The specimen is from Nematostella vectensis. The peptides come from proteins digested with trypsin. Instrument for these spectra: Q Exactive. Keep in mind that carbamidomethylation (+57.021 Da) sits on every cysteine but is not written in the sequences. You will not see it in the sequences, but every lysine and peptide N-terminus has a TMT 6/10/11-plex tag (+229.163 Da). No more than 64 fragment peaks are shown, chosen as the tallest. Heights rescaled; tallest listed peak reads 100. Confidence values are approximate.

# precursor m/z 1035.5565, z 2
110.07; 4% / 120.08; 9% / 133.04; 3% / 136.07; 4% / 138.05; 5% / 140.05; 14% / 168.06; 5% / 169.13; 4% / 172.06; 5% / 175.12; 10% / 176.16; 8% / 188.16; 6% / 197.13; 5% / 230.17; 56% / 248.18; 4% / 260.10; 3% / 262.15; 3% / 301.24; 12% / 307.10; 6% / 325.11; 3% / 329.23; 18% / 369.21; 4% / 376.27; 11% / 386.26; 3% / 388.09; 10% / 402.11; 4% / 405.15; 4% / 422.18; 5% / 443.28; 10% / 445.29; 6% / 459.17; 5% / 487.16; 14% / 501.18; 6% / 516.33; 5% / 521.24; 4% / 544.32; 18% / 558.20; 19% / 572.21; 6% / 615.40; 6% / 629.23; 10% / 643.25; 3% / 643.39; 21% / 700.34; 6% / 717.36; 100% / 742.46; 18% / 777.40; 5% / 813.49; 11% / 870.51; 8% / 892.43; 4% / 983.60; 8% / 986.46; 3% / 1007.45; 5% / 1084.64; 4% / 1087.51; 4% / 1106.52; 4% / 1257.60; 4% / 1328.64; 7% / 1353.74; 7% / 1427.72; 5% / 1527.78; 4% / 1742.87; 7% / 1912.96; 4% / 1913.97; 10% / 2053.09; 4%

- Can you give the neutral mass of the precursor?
  The m/z less the proton mass (1.00728), all multiplied by 2, is 2069.098 Da.

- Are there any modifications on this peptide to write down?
  No.

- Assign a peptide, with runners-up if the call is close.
  VNTVVAGLTGPDPVVCSR
Probability: 99%

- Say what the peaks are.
  immonium C(cam) (133.04), int. PV-CO (169.13), y1 (175.12), int. PV (197.13), whole tag (230.17), int. VC (260.10), y2 (262.15), a1 (301.24), b1 (329.23), int. LTGP (369.21), y3-NH3 (405.15), y3 (422.18), b2 (443.28), a3 (516.33), y4 (521.24), b3 (544.32), a4 (615.40), b4 (643.39), y6-NH3 (700.34), y6 (717.36), b5 (742.46), b6 (813.49), b7 (870.51), b8 (983.60), y9 (986.46), b9 (1084.64), y10 (1087.51), y12 (1257.60), y13 (1328.64), b12 (1353.74), y14 (1427.72)